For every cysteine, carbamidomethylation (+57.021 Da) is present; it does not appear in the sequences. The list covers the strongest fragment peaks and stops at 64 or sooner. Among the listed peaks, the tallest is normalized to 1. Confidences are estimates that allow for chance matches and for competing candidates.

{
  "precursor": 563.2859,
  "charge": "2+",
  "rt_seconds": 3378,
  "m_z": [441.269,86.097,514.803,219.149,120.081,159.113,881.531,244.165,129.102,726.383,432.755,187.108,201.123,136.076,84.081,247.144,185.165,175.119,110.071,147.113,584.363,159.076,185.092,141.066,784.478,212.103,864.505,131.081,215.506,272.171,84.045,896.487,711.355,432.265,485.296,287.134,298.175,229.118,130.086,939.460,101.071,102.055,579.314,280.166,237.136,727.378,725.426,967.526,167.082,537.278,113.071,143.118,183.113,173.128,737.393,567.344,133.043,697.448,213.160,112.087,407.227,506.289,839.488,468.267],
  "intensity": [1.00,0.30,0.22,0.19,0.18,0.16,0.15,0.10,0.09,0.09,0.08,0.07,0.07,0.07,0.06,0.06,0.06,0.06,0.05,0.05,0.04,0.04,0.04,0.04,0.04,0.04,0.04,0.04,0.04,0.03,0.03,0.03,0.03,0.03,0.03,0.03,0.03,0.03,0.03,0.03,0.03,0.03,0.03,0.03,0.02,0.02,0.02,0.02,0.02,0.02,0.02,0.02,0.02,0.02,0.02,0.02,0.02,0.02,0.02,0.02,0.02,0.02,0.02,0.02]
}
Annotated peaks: Imm-K-NH3 (84.08) | y1-H2O (129.10) | y1-NH3 (130.09) | Imm-Y (136.08) | y1 (147.11) | a2 (159.11) | b2 (187.11) | y3 (407.23) | y8 (939.46)
First choice: VSNM(ox)ATVPYK (55%) or something unlisted (45%)

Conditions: Protease used: trypsin. Acquired on Q Exactive HF-X with HCD.